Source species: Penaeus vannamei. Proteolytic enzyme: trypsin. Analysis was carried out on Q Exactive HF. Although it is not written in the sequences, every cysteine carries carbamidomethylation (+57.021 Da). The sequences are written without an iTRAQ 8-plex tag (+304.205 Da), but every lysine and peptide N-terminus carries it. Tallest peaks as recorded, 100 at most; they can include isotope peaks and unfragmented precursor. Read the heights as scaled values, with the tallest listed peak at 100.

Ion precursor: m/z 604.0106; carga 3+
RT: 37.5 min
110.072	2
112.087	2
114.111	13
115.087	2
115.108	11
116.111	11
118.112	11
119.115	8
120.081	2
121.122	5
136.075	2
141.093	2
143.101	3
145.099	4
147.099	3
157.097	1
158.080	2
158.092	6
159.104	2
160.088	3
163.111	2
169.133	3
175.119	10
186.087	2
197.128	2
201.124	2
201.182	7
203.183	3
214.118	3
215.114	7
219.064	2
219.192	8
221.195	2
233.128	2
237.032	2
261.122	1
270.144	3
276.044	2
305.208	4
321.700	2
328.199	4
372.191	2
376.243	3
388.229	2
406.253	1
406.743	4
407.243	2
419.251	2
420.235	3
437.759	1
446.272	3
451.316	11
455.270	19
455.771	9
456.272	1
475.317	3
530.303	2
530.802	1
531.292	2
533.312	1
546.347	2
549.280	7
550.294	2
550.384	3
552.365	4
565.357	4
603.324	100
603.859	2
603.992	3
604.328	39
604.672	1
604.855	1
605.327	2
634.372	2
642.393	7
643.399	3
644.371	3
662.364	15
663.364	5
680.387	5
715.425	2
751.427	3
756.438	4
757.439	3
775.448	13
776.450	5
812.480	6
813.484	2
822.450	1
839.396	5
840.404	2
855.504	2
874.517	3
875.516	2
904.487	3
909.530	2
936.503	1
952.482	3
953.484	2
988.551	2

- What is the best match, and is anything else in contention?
  * DEILVNAADNK: firm, 99%

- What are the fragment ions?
  reporter (114.111); reporter (115.108); reporter (116.111); reporter (118.112); reporter (119.115); reporter (121.122); b1 (420.235); y1 (451.316); b2 (549.280); y2 (565.357); a3 (634.372); b3 (662.364); b3 isotope (663.364); y3 (680.387); y4 (751.427); b4 (775.448); b4 isotope (776.450); y5 (822.450); b5 (874.517); b5 isotope (875.516); y6 (936.503); b6 (988.551)

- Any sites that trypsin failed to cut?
  No site was missed.

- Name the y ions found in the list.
  y1, y2, y3, y4, y5 and y6.